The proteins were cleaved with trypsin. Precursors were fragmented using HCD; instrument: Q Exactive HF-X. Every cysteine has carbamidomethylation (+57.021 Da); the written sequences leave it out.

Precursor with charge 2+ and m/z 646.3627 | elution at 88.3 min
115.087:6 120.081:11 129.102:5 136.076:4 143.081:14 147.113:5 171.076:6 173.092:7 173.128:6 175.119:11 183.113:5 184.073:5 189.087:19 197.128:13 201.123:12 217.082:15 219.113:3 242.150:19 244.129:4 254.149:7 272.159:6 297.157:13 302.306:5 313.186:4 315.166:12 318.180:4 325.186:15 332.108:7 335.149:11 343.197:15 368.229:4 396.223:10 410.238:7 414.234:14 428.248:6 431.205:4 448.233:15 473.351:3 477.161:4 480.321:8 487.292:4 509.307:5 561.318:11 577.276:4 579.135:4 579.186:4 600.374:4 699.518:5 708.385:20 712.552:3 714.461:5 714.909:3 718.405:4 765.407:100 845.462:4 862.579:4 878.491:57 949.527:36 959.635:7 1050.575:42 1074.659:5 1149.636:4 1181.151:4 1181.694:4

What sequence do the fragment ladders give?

A neutral mass of 1290.711 Da follows from the precursor at m/z 646.3627 with charge 2+.

y ladder, starting at 19.018 for water plus a proton, read from the C-terminus:
y1 175.119: +156.101 = R
y2 335.149: +160.030 = C(+57.02)
y3 448.233: +113.084 = L/I
y4 561.318: +113.085 = L/I
y5 708.385: +147.067 = F
y6 765.407: +57.022 = G
y7 878.491: +113.084 = L/I
y8 949.527: +71.036 = A
y9 1050.575: +101.048 = T
y10 1149.636: +99.061 = V
How far from the last y ion to MH+? 142.08 = a mass that would fit A + A

b ladder (N-terminus first), start = proton (1.007):
b2 143.081: +142.074 = a mass that would fit A + A
b3 242.150: +99.069 = V
b4 343.197: +101.047 = T
b5 414.234: +71.037 = A

Reading, N- to C-terminus: [142.074 Da]VTALGFLLCR (unresolved stretches are given as masses). Leu and Ile weigh the same, so both are written L.

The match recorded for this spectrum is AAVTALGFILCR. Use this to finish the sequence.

Gap 142.074 -> AA (142.074)
The peptide's calculated mass is 1290.712 Da.

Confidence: 99%
Labelled peaks: y1 = 175.119, y2 = 335.149, y3 = 448.233, y4 = 561.318, y5 = 708.385, y6 = 765.407, y7 = 878.491, y8 = 949.527, y9 = 1050.575, y10 = 1149.636, b2 = 143.081, b3 = 242.150, b4 = 343.197, b5 = 414.234, y3-NH3 = 431.205, b4-H2O = 325.186, b5-H2O = 396.223, b6-H2O = 509.307, a2 = 115.087, int(TA) = 173.092, int(VT-CO) = 173.128, int(VT-H2O) = 183.113, int(VT) = 201.123, int(AVT-H2O) = 254.149, int(AVT) = 272.159, int(LGF) = 318.180, immonium F = 120.081